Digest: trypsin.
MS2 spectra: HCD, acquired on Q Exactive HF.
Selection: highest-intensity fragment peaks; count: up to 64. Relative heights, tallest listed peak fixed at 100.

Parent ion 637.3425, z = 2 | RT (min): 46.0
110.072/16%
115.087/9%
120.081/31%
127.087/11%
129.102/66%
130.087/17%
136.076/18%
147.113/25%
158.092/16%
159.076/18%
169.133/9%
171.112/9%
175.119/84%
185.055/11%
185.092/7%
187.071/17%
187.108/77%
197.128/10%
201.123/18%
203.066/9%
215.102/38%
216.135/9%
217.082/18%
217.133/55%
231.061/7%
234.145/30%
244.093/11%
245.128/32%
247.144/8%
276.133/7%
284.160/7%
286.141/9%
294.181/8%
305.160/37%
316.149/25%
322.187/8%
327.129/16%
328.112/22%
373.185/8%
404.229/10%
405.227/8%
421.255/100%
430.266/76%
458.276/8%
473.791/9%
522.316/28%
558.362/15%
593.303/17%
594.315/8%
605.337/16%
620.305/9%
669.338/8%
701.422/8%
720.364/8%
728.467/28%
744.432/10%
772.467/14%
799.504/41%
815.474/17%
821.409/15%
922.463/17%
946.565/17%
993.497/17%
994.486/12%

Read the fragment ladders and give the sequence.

Precursor record: m/z 637.3425 | charge 2+ | neutral mass 1272.670 Da.

Reading the y ions from the C-terminus, with water plus a proton (19.018) as the start:
y1 147.113: +128.095 = K
y2 234.145: +87.032 = S
y4 430.266: +196.121 = tentatively P + V, order unknown
y5 558.362: +128.096 = K
y7 728.467: +170.105 = tentatively A + V, or G + L/I, order unknown
y8 799.504: +71.037 = A
y9 946.565: +147.061 = F
Mass difference, last y ion to MH+: 327.11 = residues not identified by this step

b ions read from the N-terminal end; the starting point is a proton (1.007):
b2 231.061: +230.054 = perhaps D + D
b3 328.112: +97.051 = P

What the steps support is <230.054>PFA<170.105>K<196.121>SK; they leave the rest open.

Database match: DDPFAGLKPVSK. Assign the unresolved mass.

DD accounts for the 230.054 gap (calc. 230.054).
GL accounts for the 170.105 gap (calc. 170.106).
PV accounts for the 196.121 gap (calc. 196.121).
Total: 1272.671 Da calculated, 1272.670 Da from the precursor.

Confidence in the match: 99%
Annotated peaks: 120.081 [Imm-F] | 129.102 [y1-H2O+] | 130.087 [y1-NH3+] | 147.113 [y1+] | 203.066 [a2+] | 216.135 [y2-H2O+] | 231.061 [b2+] | 234.145 [y2+] | 276.133 [int. FAG] | 284.160 [int. PVS] | 328.112 [b3+] | 373.185 [int. PFAG] | 430.266 [y4+] | 473.791 [y9++] | 522.316 [y10++] | 558.362 [y5+] | 728.467 [y7+] | 799.504 [y8+] | 946.565 [y9+]